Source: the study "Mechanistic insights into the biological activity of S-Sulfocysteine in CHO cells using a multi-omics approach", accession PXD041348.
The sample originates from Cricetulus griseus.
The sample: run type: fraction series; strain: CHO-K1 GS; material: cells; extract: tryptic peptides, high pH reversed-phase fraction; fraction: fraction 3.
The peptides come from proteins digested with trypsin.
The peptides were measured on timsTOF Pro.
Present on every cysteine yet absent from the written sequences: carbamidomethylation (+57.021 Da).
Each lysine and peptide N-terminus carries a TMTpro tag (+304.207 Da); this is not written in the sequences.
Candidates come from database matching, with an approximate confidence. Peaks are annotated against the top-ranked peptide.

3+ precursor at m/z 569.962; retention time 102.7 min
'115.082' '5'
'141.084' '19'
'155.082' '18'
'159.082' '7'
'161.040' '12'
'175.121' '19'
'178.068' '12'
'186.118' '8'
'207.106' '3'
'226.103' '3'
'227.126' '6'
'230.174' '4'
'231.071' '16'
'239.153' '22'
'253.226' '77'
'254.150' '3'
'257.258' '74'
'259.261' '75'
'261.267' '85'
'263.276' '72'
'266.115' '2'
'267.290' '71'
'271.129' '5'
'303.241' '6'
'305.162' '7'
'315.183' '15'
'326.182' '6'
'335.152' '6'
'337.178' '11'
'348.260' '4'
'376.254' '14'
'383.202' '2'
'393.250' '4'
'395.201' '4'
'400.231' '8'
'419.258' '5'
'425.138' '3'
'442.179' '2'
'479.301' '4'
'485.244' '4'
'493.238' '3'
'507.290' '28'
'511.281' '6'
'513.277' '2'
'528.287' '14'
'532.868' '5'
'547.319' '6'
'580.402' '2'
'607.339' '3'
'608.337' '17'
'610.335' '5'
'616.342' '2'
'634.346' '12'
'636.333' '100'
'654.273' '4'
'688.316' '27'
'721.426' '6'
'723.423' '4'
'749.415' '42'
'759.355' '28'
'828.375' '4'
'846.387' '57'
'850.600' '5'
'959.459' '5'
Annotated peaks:
y(1) 175.121
y(3)-NH3 326.182
a(1) 348.260
b(1) 376.254
y(4)-NH3 383.202
y(4) 400.231
a(2) 479.301
b(2) 507.290
y(5) 528.287
a(3) 608.337
b(3) 636.333
y(6) 688.316
a(4) 721.426
b(4) 749.415
y(7) 759.355
y(8)-H2O 828.375
y(8) 846.387
y(9) 959.459
Call: AMELLSACQGPAR (firm, 99%)
Calculated monoisotopic mass: 1706.8769 Da | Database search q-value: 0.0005 | Observed mass: 1706.864 Da